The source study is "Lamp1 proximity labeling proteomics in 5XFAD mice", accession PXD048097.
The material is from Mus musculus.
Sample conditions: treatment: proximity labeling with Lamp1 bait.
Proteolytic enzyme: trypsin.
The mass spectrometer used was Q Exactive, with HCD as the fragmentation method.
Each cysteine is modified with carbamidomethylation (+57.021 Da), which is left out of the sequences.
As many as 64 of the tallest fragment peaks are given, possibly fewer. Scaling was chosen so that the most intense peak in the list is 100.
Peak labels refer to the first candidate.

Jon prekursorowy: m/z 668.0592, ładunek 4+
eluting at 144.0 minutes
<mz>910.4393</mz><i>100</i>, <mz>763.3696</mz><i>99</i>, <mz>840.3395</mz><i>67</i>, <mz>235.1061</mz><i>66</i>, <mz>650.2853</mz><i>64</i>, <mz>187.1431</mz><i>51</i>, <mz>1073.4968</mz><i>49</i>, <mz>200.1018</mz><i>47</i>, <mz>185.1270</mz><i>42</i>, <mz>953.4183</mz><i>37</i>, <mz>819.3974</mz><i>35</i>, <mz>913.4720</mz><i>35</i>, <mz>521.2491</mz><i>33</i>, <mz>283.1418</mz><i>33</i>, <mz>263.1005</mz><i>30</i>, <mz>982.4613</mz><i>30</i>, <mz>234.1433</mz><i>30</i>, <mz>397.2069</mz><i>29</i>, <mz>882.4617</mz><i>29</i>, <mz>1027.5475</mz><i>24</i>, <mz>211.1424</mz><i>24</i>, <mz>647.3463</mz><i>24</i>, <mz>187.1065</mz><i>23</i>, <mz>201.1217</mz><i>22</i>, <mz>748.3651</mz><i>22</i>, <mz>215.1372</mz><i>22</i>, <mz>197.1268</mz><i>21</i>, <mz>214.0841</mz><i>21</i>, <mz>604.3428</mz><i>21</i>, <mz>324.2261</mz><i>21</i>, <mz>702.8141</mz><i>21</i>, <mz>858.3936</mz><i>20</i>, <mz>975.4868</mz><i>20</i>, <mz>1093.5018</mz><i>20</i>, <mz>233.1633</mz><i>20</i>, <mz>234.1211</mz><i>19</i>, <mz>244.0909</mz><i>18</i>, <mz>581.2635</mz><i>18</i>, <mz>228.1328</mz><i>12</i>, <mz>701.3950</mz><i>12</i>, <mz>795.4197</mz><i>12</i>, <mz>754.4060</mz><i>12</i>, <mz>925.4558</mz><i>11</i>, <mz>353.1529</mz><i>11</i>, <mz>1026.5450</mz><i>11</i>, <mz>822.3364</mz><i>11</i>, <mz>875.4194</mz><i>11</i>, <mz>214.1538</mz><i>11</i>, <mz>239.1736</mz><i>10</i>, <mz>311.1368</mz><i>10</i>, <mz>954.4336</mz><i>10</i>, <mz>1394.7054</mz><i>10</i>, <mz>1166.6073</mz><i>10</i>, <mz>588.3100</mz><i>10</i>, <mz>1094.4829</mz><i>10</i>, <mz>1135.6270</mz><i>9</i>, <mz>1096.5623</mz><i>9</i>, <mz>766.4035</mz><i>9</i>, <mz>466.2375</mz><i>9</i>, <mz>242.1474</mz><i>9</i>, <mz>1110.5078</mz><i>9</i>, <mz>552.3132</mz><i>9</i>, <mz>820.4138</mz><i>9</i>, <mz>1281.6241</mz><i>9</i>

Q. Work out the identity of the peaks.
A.
y2 +SK 234.1433
y3 +Y 397.2069
y5 +HL 647.3463
y7 +GD 819.3974
y8 +Y 982.4613
y9 +Q 1110.5078
y11++ +FM[+15.9949] 702.8141
b3 +SQH 353.1529
b4 +L 466.2375
b5 +D 581.2635
b8 +SDG 840.3395
b9 +L 953.4183
b17++ 954.4336
y9-NH3 1093.5018
b6-H2O 650.2853
b8-H2O 822.3364
internal GLA 242.1474

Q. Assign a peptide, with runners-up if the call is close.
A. SQHLDSDGLAQIFM[+15.9949]QYGDHLYSK
Probability: 0.90
Other possibilities: nothing close
Looks chimeric with: TSLHIVDFLVQNSGNLDK (3+), giving b5 552.3132, b7 766.4035, y8 875.4194, b8 913.4720